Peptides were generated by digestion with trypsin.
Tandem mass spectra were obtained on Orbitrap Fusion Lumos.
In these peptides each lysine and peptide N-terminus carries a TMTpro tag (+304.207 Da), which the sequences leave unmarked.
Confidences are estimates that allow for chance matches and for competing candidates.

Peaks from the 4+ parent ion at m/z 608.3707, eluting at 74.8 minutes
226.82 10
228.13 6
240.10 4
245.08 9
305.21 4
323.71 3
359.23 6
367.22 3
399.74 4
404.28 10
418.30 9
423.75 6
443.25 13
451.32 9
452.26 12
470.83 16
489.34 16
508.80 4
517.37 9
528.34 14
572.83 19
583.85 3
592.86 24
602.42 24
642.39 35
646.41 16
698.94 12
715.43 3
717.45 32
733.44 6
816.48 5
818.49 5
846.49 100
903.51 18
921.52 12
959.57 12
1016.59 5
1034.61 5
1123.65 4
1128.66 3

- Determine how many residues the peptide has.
  14 residues long.

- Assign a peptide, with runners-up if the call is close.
  VLESTSLIVEDGKK
Confidence: almost certain, 99%
Also possible: none found

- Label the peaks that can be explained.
  451.32 -> y1+; 470.83 -> y3++; 528.34 -> y4++; 592.86 -> y5++; 642.39 -> y6++; 698.94 -> y7++; 404.28 -> b1+; 517.37 -> b2+; 646.41 -> b3+; 733.44 -> b4+; 921.52 -> b6+; 1034.61 -> b7+; 583.85 -> y5-H2O++; 715.43 -> b4-H2O+; 816.48 -> b5-H2O+; 903.51 -> b6-H2O+; 1016.59 -> b7-H2O+; 305.21 -> cleaved tag